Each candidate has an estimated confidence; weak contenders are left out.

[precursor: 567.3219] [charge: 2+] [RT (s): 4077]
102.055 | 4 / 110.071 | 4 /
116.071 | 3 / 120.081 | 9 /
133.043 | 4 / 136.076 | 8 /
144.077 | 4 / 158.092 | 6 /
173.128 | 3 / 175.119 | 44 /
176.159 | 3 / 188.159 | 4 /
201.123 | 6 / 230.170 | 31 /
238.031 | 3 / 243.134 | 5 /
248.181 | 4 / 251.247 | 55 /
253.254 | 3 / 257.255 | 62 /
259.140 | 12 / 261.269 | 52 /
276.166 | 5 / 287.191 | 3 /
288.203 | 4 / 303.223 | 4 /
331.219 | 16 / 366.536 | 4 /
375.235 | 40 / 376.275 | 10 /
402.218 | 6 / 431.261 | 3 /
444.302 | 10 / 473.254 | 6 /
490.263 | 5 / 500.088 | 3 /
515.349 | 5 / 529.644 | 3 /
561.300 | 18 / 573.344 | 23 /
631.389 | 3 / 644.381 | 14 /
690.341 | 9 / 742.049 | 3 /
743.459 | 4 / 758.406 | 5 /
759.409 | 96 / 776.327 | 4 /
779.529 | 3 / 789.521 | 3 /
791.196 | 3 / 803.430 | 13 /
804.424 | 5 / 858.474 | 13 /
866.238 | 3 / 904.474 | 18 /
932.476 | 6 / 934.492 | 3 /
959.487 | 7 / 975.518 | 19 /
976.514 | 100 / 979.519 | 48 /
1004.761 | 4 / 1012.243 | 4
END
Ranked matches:
#1 [+229.1629]-TIEADVTR, probability 99%
Chemical formula: C45[13C]4H85N12[15N]O17; Intensity explained: 42%; Cleavages seen: 7 of 7; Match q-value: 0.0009; Protein's organism: Mytilus galloprovincialis
What each peak is: y1 at 175.119, y2 at 276.166, y3 at 375.235, y4 at 490.263, y5 at 561.300, y6 at 690.341, y7 at 803.430, y7++ at 402.218, b1 at 331.219, b2 at 444.302, b3 at 573.344, b4 at 644.381, b5 at 759.409, b6 at 858.474, y1-NH3 at 158.092, y2-NH3 at 259.140, a1 at 303.223, immonium E at 102.055, cleaved tag at 230.170

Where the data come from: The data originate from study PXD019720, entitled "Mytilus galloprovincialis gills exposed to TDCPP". Species of origin: Mytilus galloprovincialis. Experimental condition: run type: fraction series; material: gills; mixed conditions: control, solvent control (acetone) and TDCPP 10 µg/L at 7 and 28 days; extract: high pH reversed-phase peptide fraction; fraction: fraction 1. enzyme=trypsin. Tandem mass spectra were obtained on LTQ Orbitrap Elite.